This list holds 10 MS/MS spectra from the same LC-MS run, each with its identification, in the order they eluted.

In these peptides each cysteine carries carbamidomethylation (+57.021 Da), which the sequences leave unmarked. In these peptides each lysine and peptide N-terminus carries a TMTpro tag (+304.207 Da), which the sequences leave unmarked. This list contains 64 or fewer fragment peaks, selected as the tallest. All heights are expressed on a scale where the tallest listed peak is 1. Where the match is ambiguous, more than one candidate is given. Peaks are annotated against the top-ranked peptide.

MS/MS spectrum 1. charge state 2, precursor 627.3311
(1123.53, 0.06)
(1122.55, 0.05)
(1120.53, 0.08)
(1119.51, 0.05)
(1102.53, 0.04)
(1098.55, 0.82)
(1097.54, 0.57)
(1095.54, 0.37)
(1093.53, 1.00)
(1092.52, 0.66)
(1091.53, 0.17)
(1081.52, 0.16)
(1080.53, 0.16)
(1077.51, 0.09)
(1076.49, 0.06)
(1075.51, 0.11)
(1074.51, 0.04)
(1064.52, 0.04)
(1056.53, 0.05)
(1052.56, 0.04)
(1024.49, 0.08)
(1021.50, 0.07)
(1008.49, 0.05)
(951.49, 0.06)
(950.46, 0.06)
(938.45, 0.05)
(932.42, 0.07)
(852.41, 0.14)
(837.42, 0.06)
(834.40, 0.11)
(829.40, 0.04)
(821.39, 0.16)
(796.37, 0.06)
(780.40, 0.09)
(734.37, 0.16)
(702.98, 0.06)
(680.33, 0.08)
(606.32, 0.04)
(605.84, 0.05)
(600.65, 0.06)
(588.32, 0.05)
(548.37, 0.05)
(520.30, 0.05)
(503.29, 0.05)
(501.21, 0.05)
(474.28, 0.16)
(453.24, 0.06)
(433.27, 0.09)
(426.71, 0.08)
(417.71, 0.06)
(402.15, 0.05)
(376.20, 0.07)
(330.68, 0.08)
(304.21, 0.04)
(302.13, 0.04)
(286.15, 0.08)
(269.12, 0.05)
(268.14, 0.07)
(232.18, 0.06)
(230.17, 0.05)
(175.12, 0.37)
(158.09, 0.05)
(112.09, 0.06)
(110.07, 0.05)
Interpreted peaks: y1 = 175.12; y4 = 503.29; y6 = 734.37; y7 = 821.39; b1 = 433.27; b2 = 520.30; b3 = 680.33; b5 = 852.41; b6 = 951.49; y1-NH3 = 158.09; y2-NH3 = 286.15; b5-H2O = 834.40; imm. R-NH3 = 112.09
Sequence: QSCATVQR (confidence 0.99)

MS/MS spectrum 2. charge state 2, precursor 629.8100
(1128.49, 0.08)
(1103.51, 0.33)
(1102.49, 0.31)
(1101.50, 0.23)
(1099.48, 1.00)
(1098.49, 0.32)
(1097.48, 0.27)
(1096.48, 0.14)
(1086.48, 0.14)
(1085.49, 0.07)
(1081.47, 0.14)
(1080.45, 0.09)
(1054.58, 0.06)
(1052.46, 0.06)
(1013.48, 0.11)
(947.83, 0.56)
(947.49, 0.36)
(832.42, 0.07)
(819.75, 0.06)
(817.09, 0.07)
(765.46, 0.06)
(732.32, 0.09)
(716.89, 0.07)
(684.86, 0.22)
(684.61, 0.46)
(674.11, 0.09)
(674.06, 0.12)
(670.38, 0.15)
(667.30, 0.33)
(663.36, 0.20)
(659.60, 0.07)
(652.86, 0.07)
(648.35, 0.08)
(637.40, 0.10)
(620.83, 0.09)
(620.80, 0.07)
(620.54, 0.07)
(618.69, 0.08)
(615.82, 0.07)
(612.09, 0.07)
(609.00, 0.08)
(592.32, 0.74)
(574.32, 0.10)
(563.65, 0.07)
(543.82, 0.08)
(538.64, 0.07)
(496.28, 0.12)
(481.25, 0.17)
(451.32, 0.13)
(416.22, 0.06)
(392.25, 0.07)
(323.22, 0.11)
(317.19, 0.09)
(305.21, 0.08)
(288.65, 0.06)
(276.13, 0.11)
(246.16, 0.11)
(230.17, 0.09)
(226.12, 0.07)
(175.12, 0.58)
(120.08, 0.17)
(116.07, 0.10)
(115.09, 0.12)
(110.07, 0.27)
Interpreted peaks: y1 = 175.12; y2 = 246.16; y3 = 317.19; y5 = 592.32; b1 = 392.25; b3 = 667.30; b6 = 1013.48; prec-H2O++ = 620.80; imm. F = 120.08; cleaved tag = 305.21
Sequence: SCDFQAAR (confidence 0.98)

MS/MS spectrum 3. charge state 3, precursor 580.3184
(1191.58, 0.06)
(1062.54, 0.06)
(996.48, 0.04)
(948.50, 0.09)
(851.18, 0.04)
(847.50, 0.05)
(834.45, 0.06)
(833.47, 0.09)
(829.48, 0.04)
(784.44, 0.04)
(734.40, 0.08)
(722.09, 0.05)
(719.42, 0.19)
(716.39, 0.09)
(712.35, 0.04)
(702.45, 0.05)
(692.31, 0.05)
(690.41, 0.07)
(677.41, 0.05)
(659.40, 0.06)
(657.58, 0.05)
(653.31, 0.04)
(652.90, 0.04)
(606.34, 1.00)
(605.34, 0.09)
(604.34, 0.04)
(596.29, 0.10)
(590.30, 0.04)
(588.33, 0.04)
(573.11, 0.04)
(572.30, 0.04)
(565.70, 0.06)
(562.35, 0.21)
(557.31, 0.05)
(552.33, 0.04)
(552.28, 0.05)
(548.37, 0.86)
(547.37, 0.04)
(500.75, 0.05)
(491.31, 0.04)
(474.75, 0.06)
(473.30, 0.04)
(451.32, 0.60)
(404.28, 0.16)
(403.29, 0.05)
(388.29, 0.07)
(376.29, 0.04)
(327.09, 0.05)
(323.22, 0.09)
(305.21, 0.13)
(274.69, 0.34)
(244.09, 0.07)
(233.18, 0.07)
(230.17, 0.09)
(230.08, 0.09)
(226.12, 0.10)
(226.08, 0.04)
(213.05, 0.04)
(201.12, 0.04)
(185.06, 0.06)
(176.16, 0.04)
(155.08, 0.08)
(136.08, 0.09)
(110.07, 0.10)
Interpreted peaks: y1 = 451.32; y2 = 548.37; y2++ = 274.69; y3 = 677.41; b1 = 404.28; b2 = 491.31; b3 = 606.34; b4 = 719.42; b5 = 833.47; b6 = 948.50; b7 = 1062.54; b8 = 1191.58; y3-H2O = 659.40; b2-H2O = 473.30; b3-H2O = 588.33; a1 = 376.29; int(NE-H2O) = 226.08; int(ND) = 230.08; int(NE) = 244.09; cleaved tag = 305.21
Sequence: VSDINDNEPK (confidence 0.99)

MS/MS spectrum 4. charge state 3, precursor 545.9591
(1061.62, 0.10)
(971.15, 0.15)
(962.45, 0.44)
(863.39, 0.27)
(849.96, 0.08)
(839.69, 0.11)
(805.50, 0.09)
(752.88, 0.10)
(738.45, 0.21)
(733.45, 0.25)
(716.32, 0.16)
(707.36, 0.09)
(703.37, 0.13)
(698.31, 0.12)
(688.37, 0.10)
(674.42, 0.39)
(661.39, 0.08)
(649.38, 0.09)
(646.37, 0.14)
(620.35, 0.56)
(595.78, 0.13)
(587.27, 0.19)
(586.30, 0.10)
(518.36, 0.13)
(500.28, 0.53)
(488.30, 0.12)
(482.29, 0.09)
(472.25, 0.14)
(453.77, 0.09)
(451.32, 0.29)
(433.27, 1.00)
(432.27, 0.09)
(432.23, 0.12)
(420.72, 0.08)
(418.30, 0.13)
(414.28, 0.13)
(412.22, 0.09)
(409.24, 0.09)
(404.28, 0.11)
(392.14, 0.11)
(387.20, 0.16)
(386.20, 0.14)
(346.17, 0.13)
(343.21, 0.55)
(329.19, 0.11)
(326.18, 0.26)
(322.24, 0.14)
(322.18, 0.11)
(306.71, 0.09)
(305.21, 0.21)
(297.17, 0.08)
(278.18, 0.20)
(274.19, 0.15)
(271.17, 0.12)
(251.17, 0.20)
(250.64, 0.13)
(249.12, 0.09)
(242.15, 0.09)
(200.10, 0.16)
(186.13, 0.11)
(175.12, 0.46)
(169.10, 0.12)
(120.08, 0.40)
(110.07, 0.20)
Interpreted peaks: y1 = 175.12; y3 = 343.21; y4 = 472.25; y5 = 587.27; y6 = 716.32; y7 = 863.39; y8 = 962.45; b1 = 433.27; b3 = 674.42; y3-NH3 = 326.18; y6-H2O = 698.31; a2 = 518.36; int(FED) = 392.14; imm. F = 120.08; cleaved tag = 305.21
Sequence: QIQVFEDEPAR (confidence 0.99)

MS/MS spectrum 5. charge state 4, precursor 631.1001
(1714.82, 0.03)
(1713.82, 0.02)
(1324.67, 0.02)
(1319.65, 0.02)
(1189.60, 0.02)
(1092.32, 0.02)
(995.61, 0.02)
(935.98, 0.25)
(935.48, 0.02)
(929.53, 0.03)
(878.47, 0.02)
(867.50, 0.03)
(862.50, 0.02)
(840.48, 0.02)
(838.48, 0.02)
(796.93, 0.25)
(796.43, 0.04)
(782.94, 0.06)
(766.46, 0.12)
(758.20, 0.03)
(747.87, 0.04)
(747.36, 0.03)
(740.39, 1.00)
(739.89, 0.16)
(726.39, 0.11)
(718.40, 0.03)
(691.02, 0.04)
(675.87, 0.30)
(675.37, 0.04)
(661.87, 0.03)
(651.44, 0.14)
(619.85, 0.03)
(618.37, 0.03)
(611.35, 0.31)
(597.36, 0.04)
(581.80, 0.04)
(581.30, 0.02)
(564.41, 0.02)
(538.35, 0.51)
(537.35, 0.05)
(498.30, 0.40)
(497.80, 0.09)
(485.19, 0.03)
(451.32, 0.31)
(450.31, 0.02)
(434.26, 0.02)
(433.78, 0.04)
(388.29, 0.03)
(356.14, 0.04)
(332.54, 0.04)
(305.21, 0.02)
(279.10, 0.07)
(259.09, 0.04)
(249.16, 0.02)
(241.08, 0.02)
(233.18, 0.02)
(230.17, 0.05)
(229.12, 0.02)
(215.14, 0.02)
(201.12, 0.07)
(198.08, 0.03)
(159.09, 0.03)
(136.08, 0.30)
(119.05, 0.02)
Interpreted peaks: y1 = 451.32; y2 = 538.35; y3 = 651.44; y4 = 766.46; y5 = 929.53; b2++ = 433.78; b3 = 995.61; b3++ = 498.30; b5++ = 611.35; b6++ = 675.87; b7++ = 740.39; b8++ = 796.93; b9++ = 878.47; b10++ = 935.98; int(LS) = 201.12; int(DL) = 229.12; int(EE-H2O) = 241.08; int(EE) = 259.09; int(YD) = 279.10; int(EPE) = 356.14; int(EPEE) = 485.19; imm. Y = 136.08; cleaved tag = 305.21
Sequence: EKEPEEELYDLSK (confidence 0.99)

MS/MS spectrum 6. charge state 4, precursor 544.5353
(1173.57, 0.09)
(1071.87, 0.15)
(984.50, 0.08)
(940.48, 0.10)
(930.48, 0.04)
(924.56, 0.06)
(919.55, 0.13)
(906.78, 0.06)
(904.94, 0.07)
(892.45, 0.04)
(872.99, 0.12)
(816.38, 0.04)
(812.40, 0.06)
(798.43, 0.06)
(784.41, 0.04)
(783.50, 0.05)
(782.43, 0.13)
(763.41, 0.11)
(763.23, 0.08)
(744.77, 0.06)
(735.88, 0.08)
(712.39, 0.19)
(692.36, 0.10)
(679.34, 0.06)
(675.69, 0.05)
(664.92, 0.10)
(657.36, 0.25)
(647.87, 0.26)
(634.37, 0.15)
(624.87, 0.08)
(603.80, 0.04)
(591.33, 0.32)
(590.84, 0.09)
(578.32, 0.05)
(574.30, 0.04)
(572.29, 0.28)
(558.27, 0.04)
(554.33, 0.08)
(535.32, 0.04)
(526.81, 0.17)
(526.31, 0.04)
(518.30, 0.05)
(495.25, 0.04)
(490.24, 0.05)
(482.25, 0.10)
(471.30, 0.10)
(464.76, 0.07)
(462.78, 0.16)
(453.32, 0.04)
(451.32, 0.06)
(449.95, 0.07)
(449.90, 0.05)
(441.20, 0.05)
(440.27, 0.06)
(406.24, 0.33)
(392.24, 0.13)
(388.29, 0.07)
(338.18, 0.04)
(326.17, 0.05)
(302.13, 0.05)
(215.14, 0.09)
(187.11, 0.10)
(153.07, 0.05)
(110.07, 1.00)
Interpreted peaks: y2 = 338.18; y4 = 572.29; y6 = 782.43; y8 = 984.50; b3 = 634.37; b4 = 763.41; int(VDS) = 302.13; imm. H = 110.07
Sequence: ISEELTDVDSPLPHYR (confidence 0.90)

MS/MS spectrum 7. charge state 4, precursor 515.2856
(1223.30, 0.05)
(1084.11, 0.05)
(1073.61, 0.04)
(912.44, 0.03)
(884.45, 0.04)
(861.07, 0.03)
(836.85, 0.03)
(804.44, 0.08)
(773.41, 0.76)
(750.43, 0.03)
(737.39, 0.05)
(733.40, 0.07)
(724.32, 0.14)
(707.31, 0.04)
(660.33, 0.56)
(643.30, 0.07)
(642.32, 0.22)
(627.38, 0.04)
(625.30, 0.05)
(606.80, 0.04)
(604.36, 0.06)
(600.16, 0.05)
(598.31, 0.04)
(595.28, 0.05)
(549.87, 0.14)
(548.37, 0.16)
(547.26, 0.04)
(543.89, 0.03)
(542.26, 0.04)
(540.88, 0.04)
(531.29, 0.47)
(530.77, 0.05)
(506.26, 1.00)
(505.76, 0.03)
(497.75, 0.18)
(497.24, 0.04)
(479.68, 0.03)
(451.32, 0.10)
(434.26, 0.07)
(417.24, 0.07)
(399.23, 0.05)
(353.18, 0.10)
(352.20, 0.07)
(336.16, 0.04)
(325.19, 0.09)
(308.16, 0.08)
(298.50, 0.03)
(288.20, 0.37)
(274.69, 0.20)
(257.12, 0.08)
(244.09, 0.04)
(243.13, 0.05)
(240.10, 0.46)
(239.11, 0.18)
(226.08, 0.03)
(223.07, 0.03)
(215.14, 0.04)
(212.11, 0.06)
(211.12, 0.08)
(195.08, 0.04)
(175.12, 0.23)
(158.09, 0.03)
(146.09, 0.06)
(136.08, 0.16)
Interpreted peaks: y1 = 451.32; y2 = 548.37; y2++ = 274.69; y4 = 750.43; b1 = 434.26; b3 = 604.36; b4 = 733.40; b5 = 804.44; y7-H2O = 1073.61; imm. Y = 136.08
Sequence: EVAEAYEVLSDPK (confidence 0.90)

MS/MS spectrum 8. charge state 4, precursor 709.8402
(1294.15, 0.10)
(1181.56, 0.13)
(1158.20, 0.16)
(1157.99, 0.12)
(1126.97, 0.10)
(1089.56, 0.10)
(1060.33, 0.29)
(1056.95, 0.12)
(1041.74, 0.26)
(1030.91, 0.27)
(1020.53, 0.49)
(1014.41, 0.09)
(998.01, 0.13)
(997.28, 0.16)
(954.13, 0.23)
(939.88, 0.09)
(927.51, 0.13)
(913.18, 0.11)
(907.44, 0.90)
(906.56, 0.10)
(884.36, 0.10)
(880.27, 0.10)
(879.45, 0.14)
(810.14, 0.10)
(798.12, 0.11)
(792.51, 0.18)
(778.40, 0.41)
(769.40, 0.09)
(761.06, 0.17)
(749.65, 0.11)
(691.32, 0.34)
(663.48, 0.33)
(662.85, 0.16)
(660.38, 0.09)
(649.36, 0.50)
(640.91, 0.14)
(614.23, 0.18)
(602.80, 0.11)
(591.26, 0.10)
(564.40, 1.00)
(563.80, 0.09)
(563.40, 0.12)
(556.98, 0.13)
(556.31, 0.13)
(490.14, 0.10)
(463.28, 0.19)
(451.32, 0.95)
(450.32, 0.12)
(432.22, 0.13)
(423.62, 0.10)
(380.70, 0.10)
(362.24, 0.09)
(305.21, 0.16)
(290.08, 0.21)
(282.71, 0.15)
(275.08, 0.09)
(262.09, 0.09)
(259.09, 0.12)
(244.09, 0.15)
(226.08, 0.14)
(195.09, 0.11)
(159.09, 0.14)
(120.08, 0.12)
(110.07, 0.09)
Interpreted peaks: y1 = 451.32; y2 = 564.40; y2++ = 282.71; y3 = 663.48; y4 = 792.51; y5 = 906.56; b2 = 463.28; b3 = 649.36; b4 = 778.40; b5 = 907.44; b6 = 1020.53; a5 = 879.45; int(EN-H2O) = 226.08; int(EN) = 244.09; int(EE) = 259.09; int(CE-CO) = 262.09; int(CN) = 275.08; int(CE) = 290.08; imm. W = 159.09; cleaved tag = 305.21
Sequence: GTWEELCNSCEMENEVLK (confidence 0.99)

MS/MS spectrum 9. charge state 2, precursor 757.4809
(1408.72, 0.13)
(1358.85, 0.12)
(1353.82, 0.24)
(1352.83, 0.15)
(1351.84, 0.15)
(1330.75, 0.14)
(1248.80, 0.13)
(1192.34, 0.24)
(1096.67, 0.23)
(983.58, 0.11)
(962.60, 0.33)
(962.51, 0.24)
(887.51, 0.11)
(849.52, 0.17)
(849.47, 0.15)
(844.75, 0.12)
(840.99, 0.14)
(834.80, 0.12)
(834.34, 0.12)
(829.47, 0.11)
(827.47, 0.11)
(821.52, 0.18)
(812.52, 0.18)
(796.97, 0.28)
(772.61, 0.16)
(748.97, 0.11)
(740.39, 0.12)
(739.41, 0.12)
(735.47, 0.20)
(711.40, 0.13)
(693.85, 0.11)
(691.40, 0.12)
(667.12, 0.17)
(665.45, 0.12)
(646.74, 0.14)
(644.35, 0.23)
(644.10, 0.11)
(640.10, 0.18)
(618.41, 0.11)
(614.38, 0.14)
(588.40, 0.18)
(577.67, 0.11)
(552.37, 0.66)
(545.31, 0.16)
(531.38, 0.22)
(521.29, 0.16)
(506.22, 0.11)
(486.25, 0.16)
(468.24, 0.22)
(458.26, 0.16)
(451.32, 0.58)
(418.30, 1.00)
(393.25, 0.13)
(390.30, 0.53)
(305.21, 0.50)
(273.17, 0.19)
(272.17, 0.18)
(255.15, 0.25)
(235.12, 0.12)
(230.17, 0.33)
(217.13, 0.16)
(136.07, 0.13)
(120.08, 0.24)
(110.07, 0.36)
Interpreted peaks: y1 = 451.32; y2 = 552.37; y3 = 665.45; y4 = 812.52; y6 = 983.58; y7 = 1096.67; b1 = 418.30; b2 = 531.38; b3 = 588.40; b5 = 849.52; b6 = 962.60; a1 = 390.30; a5 = 821.52; prec-NH3++ = 748.97; imm. F = 120.08; cleaved tag = 305.21
Sequence: ILGNFLTK (confidence 0.99)

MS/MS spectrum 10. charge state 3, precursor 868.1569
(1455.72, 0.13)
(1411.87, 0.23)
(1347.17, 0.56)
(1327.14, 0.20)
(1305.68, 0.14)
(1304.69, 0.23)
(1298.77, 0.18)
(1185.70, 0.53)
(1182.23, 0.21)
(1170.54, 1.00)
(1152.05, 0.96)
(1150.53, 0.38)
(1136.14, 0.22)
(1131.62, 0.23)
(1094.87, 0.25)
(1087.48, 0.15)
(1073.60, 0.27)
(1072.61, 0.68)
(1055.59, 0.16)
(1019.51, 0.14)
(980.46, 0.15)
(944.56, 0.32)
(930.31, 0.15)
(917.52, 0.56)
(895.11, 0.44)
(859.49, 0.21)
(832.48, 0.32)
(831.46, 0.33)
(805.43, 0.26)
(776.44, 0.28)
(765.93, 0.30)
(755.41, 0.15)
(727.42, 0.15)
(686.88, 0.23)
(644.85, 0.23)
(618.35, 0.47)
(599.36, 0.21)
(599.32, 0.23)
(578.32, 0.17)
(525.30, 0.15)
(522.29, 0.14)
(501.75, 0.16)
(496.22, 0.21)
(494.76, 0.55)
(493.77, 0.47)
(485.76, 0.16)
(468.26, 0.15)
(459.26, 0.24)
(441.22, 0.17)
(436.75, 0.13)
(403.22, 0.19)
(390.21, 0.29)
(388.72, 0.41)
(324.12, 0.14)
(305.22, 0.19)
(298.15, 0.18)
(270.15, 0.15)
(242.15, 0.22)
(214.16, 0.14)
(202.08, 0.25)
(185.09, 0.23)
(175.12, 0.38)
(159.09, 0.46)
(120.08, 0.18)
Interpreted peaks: y1 = 175.12; y4 = 390.21; y9 = 831.46; y10 = 944.56; y11 = 1072.61; y12 = 1185.70; y13 = 1298.77; b3 = 618.35; b5 = 917.52; b9 = 1304.69; y6-NH3 = 599.36; y11-NH3 = 1055.59; imm. W = 159.09
Sequence: QANWLSVSNIIQLGGTIIGSAR (confidence 0.90)

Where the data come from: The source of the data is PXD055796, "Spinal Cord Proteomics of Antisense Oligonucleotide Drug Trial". Taxon: Homo sapiens. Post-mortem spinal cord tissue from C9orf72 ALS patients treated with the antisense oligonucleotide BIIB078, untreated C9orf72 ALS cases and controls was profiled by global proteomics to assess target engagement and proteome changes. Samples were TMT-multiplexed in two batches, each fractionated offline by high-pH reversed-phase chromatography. The sample: run type: fraction series; material: spinal cord tissue; extract: high-pH reversed-phase peptide fraction; fraction: 54. enzyme=trypsin. The measurements used Orbitrap Astral as the mass spectrometer and HCD for fragmentation.